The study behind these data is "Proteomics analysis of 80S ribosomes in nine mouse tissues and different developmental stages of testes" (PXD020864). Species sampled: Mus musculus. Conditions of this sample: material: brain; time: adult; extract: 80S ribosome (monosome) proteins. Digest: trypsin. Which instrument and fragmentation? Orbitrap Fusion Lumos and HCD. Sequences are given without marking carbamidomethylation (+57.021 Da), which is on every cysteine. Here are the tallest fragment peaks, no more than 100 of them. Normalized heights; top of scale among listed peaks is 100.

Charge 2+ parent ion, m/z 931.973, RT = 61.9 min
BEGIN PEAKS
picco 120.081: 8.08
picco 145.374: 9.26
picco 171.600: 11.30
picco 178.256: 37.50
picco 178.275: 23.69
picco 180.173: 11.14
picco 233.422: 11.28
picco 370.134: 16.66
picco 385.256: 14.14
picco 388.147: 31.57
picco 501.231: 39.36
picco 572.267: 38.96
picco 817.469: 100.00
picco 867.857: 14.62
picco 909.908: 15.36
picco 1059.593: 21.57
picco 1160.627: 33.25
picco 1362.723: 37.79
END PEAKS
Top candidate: [Carbamyl]-AASDIAMTELPPTHPIR
Reliability: 0.40
Alternative assignments: anything else, probability 0.60
Ions assigned:
ion	m/z
b4-H2O	370.13
y3	385.26
b4	388.15
b5	501.23
b6	572.27
y7	817.47
y9	1059.59
y12	1362.72